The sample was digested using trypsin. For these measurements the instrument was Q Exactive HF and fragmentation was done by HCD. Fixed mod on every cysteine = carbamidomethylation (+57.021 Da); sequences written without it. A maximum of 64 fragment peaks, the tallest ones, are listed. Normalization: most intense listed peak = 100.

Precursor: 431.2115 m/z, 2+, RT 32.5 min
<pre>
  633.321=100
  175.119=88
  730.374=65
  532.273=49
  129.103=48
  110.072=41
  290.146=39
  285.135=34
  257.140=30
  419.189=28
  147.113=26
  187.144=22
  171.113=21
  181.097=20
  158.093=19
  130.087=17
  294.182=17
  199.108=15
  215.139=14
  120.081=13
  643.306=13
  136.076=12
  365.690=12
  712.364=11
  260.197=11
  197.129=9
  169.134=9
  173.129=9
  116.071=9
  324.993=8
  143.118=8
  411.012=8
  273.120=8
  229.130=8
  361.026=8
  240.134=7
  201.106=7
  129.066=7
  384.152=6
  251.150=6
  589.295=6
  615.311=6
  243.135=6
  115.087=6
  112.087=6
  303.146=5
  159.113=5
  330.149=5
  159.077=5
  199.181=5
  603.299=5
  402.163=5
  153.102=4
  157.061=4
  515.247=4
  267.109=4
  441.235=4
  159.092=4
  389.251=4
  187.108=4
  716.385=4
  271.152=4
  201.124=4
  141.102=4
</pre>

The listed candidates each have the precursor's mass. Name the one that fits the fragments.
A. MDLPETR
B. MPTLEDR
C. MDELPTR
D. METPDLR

B, namely MPTLEDR.

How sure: 99%
Peak labels: immonium R-NH3 112.087 | y1-NH3 158.093 | internal PT-CO 171.113 | y1 175.119 | internal PT-H2O 181.097 | internal TL-CO 187.144 | internal TL-H2O 197.129 | internal PT 199.108 | a2 201.106 | internal TL 215.139 | internal LE 243.135 | y2-NH3 273.120 | y2 290.146 | b3 330.149 | y6(2+) 365.690 | y3-NH3 402.163 | y3 419.189 | internal PTLE 441.235 | y4-NH3 515.247 | y4 532.273 | y5-H2O 615.311 | y5 633.321 | y6-H2O 712.364 | y6 730.374